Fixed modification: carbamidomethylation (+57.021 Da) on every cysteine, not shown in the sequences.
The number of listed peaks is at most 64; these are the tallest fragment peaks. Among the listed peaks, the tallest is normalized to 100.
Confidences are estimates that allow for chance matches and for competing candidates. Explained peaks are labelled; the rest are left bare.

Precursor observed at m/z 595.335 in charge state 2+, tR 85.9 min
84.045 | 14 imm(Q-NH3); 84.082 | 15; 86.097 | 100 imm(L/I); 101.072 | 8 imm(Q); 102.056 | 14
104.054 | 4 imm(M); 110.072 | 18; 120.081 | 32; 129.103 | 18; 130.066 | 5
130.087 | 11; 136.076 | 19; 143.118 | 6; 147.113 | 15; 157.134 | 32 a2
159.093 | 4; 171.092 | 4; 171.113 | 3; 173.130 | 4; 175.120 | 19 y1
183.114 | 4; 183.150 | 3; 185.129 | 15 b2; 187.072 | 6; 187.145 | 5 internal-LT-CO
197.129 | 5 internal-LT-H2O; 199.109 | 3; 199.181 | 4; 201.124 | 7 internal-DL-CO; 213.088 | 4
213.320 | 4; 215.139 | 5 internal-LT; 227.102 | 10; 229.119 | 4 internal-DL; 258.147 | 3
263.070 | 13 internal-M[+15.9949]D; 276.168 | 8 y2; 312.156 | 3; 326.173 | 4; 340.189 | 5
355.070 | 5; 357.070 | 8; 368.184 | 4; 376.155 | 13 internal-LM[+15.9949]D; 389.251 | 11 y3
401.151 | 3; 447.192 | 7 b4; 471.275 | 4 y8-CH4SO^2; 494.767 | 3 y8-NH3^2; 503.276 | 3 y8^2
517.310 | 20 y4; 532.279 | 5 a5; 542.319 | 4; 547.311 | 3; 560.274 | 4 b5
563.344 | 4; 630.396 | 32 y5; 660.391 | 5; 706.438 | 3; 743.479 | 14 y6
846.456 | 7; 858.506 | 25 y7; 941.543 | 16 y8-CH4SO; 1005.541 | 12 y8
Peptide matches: {"ALM[+15.9949]DLLQLTR": 0.99}
Modifications: oxidation on M3
Bond coverage: 8 of 9
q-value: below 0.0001
Taxon: Homo sapiens
Observed mass: 1188.655 Da
Residues the ladder does not order: A1-L2

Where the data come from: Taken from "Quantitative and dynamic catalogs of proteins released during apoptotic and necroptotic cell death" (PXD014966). Sample species: Homo sapiens. Sample conditions: time: 7 h; method: label-free. Enzyme: trypsin. Ion dissociation was performed by HCD.